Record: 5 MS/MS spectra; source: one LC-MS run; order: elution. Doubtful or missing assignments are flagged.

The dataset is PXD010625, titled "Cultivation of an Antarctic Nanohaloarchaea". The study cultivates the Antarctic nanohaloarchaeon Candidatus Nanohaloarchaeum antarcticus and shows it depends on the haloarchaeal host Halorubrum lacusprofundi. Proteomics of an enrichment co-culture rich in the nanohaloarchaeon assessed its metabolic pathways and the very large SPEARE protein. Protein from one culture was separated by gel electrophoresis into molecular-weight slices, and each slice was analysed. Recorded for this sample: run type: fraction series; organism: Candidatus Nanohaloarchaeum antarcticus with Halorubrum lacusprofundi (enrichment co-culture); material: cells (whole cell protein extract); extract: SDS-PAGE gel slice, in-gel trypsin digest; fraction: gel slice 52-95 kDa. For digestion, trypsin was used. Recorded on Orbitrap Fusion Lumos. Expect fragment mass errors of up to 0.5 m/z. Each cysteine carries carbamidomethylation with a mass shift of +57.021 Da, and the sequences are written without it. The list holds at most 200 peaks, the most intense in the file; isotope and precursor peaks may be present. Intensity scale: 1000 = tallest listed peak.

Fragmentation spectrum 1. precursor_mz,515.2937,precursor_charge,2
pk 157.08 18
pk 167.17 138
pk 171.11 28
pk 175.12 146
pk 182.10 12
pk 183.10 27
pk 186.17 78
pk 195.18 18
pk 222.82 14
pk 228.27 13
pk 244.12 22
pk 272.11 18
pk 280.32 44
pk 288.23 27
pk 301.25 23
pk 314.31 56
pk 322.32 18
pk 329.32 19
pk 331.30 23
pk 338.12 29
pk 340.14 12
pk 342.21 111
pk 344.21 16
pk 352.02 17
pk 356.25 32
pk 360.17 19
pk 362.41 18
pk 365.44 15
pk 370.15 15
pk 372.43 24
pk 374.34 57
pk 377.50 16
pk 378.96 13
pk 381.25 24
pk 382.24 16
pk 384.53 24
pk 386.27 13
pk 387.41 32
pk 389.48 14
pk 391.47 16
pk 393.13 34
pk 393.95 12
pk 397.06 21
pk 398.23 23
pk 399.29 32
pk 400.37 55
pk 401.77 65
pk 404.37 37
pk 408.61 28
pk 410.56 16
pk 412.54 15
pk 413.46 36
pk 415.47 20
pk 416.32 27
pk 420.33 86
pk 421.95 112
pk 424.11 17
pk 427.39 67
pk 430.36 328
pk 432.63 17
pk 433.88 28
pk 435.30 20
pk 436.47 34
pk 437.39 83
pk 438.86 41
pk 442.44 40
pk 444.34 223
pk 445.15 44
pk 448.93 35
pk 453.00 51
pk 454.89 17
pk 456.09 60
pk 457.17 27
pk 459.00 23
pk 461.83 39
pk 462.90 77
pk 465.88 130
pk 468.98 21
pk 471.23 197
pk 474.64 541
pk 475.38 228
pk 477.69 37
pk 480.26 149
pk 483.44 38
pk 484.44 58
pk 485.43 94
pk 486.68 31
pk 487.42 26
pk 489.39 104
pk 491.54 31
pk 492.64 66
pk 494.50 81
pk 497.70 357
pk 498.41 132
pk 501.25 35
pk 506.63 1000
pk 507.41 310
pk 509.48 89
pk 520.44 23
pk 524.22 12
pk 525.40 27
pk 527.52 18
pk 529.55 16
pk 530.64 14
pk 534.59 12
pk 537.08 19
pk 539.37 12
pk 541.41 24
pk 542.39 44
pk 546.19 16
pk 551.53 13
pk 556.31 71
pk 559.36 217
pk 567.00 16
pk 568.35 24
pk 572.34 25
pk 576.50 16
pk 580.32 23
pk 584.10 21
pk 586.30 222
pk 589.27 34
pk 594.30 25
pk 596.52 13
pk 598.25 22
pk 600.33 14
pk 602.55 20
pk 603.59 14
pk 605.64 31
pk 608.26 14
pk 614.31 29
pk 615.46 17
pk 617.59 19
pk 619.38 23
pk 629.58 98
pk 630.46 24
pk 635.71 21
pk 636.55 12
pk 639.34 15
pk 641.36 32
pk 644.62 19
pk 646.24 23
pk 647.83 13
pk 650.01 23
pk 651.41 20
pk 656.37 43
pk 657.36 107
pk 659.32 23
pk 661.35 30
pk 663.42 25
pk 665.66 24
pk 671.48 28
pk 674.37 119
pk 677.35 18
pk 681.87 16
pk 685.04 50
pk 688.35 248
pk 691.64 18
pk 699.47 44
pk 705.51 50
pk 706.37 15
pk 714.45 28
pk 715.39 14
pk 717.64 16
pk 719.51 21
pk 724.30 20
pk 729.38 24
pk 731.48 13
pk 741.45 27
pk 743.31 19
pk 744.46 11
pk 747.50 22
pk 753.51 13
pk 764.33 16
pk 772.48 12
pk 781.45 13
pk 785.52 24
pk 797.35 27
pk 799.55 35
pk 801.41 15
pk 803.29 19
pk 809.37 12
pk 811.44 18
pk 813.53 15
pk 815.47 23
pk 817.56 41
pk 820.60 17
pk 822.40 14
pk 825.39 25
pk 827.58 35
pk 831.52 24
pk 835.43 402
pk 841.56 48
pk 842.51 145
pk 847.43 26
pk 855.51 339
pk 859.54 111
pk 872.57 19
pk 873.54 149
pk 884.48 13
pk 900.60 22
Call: GIGKDDIRR - 0.50; alternatively GLGKDDIRR - 0.50
The I/L forms fit the peaks equally well.
Ion assignments (best match): 506.63 is p-18^2+ | 855.51 is b8 | 430.36 is y7^2+ | 444.34 is y3 | 586.30 is b6 | 559.36 is y4 | 471.23 is b5 | 175.12 is y1 | 842.51 is y7-17 | 674.37 is y5 | 859.54 is y7 | 657.36 is y5-17 | 699.47 is b7 | 445.15 is y3 M+1 | 656.37 is y5-18 | 356.25 is b4 | 171.11 is b2 | 331.30 is y2

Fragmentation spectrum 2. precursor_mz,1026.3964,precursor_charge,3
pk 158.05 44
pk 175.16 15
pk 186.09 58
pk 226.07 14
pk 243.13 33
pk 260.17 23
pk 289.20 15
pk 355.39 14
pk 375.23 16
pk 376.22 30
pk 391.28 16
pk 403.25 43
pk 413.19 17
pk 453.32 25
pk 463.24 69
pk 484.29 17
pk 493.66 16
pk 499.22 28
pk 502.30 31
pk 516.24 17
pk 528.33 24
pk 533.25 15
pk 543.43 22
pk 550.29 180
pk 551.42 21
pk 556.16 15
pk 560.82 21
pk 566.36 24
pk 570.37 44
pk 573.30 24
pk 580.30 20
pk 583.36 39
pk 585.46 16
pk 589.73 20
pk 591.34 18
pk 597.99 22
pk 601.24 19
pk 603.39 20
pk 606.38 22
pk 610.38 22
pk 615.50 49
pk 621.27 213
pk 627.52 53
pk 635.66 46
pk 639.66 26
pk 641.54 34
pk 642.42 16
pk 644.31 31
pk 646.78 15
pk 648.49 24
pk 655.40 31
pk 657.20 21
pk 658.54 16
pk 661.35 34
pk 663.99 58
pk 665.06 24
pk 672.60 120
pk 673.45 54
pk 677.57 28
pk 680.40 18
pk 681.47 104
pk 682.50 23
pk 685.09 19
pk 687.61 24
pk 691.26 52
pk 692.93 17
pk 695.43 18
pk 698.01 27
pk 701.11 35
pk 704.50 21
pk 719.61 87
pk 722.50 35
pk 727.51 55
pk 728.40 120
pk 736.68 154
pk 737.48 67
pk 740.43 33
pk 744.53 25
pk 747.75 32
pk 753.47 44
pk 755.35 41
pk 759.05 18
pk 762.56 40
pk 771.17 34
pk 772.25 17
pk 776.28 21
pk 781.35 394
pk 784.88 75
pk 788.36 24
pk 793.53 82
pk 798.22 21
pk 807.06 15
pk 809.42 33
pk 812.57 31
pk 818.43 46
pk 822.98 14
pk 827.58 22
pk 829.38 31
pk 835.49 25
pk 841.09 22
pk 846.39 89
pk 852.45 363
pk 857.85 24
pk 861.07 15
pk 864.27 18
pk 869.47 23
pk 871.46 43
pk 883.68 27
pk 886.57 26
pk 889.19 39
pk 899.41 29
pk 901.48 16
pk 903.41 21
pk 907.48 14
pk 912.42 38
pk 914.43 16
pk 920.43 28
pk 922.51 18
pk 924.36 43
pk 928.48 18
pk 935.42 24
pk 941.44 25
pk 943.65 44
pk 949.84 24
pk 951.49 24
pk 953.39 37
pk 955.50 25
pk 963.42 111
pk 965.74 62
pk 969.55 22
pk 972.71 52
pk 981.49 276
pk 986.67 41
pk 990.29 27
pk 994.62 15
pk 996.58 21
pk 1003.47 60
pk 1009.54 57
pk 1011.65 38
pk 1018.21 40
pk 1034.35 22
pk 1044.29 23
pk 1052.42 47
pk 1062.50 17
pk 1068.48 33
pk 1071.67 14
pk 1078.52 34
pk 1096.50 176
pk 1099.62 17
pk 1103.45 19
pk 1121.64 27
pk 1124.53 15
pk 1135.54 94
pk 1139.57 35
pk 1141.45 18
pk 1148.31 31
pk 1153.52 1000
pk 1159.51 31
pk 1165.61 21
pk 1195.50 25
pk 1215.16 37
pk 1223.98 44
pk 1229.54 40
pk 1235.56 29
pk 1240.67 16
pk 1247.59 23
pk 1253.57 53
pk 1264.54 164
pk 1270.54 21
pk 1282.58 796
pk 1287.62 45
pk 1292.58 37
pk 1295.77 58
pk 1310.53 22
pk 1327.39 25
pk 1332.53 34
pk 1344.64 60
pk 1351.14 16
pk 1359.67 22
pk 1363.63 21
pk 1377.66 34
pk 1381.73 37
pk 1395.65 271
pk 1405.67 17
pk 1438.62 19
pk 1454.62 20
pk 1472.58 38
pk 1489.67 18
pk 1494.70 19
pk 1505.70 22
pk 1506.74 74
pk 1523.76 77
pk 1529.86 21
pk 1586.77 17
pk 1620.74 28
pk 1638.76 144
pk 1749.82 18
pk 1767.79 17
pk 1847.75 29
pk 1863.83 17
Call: unidentified

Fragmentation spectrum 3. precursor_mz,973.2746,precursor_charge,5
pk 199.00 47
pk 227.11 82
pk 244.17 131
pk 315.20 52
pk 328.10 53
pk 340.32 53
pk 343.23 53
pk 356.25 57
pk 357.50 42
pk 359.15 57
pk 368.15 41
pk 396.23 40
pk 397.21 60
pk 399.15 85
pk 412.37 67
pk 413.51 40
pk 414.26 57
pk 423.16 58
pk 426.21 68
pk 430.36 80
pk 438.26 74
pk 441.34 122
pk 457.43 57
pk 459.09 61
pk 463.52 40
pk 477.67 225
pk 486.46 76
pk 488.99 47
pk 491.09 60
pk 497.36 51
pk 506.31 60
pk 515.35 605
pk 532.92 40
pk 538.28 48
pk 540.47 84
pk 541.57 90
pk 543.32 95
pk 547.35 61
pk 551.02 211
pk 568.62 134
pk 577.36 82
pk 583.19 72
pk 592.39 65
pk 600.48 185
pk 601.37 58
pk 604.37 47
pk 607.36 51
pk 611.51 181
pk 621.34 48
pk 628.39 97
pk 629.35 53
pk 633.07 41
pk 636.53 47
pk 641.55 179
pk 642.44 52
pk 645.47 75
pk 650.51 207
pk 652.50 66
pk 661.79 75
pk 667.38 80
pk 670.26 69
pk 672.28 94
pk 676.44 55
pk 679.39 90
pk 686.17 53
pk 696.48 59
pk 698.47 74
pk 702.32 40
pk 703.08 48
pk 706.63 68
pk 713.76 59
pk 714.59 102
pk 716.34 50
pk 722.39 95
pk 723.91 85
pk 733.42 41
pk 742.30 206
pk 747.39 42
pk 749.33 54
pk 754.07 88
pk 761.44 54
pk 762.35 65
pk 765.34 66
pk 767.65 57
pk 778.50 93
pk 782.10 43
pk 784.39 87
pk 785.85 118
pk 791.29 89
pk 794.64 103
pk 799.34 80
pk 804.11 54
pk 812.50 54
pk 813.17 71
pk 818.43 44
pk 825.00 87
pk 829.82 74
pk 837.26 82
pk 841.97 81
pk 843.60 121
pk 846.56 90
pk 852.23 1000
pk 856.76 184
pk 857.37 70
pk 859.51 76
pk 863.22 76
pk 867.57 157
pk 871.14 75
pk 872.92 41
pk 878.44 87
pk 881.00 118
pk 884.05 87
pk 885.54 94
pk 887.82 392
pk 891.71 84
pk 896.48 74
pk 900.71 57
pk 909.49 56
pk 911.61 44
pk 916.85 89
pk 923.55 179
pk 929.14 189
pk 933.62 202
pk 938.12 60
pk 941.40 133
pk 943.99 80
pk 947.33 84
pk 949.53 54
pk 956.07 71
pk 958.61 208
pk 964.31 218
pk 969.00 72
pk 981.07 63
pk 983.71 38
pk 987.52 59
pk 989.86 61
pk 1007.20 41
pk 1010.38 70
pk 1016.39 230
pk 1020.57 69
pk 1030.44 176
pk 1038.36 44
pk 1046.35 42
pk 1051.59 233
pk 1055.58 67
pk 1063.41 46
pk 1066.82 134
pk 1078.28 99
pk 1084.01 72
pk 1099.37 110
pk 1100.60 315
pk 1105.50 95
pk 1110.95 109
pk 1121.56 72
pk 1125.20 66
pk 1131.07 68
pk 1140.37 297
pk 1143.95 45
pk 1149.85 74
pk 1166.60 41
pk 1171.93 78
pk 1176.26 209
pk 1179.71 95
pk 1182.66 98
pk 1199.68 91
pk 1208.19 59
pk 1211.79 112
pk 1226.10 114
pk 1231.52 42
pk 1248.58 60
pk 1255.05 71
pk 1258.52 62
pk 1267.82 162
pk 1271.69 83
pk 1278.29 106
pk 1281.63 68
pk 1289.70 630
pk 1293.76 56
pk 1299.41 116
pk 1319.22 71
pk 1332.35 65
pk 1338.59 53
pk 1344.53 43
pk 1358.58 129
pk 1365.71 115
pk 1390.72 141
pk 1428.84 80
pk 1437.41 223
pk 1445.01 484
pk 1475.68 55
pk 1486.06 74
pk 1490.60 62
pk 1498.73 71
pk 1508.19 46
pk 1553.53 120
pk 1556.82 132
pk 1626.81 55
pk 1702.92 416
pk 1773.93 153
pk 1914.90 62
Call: unassigned

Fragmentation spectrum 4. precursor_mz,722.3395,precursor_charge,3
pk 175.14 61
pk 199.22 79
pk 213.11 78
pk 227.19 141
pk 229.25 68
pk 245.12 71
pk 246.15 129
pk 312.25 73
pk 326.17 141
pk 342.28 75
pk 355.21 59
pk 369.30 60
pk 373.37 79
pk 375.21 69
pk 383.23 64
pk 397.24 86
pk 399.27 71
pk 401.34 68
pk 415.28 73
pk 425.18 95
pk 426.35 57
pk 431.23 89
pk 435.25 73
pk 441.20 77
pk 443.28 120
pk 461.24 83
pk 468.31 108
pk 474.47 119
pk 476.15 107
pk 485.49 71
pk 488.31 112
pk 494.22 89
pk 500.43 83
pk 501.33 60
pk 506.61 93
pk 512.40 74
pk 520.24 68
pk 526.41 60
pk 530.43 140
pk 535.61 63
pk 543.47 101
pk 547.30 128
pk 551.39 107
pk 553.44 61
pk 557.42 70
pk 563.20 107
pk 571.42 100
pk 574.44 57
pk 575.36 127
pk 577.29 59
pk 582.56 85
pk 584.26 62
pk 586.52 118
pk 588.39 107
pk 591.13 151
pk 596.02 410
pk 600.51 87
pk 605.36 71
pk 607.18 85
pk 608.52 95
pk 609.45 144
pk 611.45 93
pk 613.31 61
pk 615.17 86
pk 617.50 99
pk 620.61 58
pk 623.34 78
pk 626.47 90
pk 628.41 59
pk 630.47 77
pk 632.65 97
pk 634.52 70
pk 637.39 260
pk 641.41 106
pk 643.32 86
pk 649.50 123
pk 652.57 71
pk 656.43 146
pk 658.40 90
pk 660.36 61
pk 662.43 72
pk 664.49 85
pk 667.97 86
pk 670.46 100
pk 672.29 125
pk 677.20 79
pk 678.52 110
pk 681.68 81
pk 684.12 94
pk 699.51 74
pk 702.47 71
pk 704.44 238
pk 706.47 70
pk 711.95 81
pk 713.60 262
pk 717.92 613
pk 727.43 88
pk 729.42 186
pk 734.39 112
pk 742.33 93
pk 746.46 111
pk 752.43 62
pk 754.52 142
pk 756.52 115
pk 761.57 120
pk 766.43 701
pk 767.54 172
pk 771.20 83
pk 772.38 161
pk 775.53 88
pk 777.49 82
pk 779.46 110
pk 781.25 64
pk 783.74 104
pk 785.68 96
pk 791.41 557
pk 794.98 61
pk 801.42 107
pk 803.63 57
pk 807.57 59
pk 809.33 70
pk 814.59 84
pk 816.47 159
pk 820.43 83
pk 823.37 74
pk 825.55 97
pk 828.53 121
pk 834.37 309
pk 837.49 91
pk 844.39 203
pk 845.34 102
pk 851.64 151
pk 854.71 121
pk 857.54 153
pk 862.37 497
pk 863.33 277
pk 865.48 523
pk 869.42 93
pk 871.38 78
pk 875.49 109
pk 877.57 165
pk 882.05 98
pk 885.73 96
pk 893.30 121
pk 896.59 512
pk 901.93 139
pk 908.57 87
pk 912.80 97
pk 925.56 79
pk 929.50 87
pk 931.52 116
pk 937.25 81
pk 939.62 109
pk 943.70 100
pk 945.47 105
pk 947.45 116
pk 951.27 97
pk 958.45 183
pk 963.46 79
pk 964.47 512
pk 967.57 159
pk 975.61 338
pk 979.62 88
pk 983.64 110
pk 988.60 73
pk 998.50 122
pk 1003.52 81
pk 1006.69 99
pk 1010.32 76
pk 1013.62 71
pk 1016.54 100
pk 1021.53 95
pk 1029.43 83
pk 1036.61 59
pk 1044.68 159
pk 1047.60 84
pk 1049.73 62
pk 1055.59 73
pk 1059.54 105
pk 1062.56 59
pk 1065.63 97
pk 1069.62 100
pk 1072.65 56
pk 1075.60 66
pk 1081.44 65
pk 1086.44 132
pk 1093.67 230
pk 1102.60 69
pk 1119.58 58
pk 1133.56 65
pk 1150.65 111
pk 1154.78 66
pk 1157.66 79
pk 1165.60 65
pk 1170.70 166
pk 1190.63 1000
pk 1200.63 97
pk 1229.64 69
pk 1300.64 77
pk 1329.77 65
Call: NMDDVTDALPEVVEYVEAR - 0.99
Error: -1.3 ppm
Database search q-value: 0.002
Order not fixed by the main ion series: N1-D4, T6-D7, Y15-V16, E17-A18
Ion assignments: 1190.63 is y10 | 766.43 is y6 | 791.41 is b7 | 865.48 is y7 | 964.47 is y8 | 862.37 is b8 | 596.02 is y10^2+ | 975.61 is b9 | 834.37 is a8 | 863.33 is b8 M+1 | 637.39 is y5 | 1093.67 is y9 | 844.39 is b8-18 | 767.54 is y6 M+1 | 246.15 is b2 or y2 | 547.30 is y9^2+ or a5 | 575.36 is b5 | 488.31 is b9^2+ | 476.15 is b4 | 1300.64 is b12 | 652.57 is y11^2+ | 375.21 is y3 | 175.14 is y1 | 1072.65 is b10

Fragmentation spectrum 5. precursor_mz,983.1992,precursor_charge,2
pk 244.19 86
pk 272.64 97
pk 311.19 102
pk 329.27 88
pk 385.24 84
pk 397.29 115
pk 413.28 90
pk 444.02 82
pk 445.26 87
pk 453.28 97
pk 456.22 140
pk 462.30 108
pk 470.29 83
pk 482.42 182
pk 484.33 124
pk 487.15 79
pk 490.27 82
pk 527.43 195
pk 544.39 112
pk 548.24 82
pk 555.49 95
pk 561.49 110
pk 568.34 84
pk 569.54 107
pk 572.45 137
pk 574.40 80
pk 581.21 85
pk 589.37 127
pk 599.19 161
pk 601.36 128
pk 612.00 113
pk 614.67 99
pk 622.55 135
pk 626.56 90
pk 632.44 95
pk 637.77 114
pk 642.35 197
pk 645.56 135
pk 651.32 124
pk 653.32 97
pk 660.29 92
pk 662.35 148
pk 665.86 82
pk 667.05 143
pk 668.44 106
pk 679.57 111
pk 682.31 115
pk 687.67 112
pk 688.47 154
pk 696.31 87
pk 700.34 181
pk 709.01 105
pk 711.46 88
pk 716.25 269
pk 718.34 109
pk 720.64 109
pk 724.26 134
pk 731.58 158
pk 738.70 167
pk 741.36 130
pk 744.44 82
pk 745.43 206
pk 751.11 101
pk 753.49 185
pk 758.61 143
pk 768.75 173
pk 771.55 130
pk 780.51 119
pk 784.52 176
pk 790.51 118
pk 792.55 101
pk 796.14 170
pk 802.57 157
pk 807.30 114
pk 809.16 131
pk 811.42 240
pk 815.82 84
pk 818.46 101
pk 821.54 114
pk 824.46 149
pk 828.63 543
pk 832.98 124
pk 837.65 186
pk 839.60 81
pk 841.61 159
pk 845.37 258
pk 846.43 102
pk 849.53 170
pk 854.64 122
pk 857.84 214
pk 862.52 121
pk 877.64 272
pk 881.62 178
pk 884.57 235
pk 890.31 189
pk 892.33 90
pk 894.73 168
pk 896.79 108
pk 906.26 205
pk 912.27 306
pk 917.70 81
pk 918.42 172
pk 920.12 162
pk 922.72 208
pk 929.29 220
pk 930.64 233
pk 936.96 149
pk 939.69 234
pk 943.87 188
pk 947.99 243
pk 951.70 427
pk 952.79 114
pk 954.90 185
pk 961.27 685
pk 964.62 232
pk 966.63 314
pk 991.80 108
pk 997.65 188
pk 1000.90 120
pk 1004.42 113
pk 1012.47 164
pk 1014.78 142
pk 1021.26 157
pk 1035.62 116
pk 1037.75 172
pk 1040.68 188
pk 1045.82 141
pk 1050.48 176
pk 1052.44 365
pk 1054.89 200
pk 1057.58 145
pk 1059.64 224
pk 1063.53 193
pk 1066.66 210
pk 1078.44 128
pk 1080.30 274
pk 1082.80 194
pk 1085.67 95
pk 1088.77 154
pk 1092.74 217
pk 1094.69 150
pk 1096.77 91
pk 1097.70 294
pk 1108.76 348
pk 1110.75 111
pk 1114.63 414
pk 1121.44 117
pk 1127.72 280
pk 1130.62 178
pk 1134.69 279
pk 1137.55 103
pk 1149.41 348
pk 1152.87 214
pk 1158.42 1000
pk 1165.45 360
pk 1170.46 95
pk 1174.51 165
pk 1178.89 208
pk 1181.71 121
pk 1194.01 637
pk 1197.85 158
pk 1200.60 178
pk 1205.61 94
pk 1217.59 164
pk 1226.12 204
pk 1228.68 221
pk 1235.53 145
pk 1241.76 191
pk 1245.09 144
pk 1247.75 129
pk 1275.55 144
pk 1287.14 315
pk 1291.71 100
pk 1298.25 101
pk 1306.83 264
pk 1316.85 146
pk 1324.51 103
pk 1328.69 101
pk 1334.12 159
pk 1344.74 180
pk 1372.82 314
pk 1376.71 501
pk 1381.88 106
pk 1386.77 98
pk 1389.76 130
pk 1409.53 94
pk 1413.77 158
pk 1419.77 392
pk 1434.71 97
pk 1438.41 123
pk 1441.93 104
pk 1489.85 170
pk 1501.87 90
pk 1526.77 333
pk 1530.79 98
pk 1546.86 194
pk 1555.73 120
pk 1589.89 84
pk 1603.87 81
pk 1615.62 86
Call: unknown